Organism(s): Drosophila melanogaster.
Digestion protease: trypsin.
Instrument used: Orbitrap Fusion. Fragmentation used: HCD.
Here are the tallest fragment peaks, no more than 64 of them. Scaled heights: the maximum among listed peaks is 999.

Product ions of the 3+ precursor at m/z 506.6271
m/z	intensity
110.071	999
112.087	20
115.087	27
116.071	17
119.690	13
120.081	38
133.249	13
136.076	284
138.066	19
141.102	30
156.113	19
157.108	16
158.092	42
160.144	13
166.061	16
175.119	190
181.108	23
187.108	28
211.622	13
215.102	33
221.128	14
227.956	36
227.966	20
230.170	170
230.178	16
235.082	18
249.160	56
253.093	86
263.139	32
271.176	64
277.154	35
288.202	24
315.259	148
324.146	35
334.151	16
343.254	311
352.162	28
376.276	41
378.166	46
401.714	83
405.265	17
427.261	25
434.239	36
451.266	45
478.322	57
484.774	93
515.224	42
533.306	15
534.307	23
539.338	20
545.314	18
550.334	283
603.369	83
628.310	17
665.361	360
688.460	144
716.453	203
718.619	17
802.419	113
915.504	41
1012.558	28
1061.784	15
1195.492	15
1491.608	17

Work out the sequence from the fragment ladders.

In neutral form, the 3+ precursor at m/z 506.6271 has a mass of 1516.859 Da.

y ladder as read from the C-terminus, with water plus a proton (19.018) as the base:
y1 175.119: +156.101 = R
y2 288.202: +113.083 = L/I
y3 451.266: +163.064 = Y
y4 550.334: +99.068 = V
y5 665.361: +115.027 = D
y6 802.419: +137.058 = H
y7 915.504: +113.085 = L/I
y8 1012.558: +97.054 = P
Beyond the last y ion, up to the whole peptide (MH+): 505.31 = tentatively L/I + Y, after taking off the terminal +229.16, order unknown

The b ions, taken from the N-terminus, build up from a proton (1.007):
b1 343.254: +342.247 = L/I with the terminal +229.16
b3 603.369: +260.115 = tentatively L/I + M(+15.99), or P + Y, order unknown
b4 716.453: +113.084 = L/I

b 343.254 plus y 1012.558 differs from the neutral mass plus two protons by 163.06 = Y

The matched peptide is [TMT6plex]-IYPLHDVYIR, calculated mass 1516.860 Da. Telling L from I takes more than these masses.

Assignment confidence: very high
Fragment matches: immonium H 110.071, immonium R-NH3 112.087, immonium Y 136.076, y1-H2O+ 157.108, y1-NH3+ 158.092, y1+ 175.119, internal DV-CO 187.108, internal DV 215.102, whole tag 230.170, internal YI-CO 249.160, internal HD 253.093, internal VY 263.139, y2-NH3+ 271.176, internal YI 277.154, y2+ 288.202, a1+ 315.259, b1+ 343.254, internal HDV 352.162, internal DVY 378.166, y6++ 401.714, b5++ 427.261, y3-NH3+ 434.239, y3+ 451.266, a2+ 478.322, b6++ 484.774, internal HDVY 515.224, y4-NH3+ 533.306, b7++ 534.307, y4+ 550.334, b3+ 603.369, y5+ 665.361, a4+ 688.460, b4+ 716.453, y6+ 802.419, y7+ 915.504, y8+ 1012.558